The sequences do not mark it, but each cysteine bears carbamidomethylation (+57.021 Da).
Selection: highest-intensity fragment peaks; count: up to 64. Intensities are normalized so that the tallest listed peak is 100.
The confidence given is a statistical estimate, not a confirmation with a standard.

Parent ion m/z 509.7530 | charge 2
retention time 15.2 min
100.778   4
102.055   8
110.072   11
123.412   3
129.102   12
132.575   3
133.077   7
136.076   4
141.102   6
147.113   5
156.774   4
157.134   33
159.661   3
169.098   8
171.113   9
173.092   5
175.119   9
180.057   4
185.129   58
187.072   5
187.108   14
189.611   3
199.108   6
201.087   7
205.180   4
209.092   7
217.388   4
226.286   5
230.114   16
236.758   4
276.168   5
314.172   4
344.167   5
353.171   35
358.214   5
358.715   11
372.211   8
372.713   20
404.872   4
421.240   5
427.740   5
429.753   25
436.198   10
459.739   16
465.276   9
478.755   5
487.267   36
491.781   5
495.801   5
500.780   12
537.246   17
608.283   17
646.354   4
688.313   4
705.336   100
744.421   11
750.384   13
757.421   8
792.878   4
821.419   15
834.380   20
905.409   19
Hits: {"IAEPATCTR": "secure, 99%"}
Modifications: only the fixed ones | Share of listed intensity explained: 50% | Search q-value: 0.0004 | Protein: ESX-3 secretion system protein EccE3 (eccE3, P9WJE5) | Position in protein: 74-82 | Residues the ladder does not order: none
Interpreted peaks: 175.12 [y1], 276.17 [y2], 436.20 [y3], 537.25 [y4], 608.28 [y5], 705.34 [y6], 353.17 [y6 2+], 834.38 [y7], 905.41 [y8], 185.13 [b2], 314.17 [b3], 688.31 [y6-NH3], 344.17 [y6-H2O 2+], 157.13 [a2], 141.10 [int PA-CO], 169.10 [int PA], 173.09 [int AT], 201.09 [int AE], 102.06 [imm E]

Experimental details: Organisms in this study: Homo sapiens and Mycobacterium tuberculosis H37Rv. Conditions of this sample: material: exhaled breath condensate; extract: total protein, trypsin digest. Protein cleavage by trypsin. The measurements were made on Q Exactive HF-X.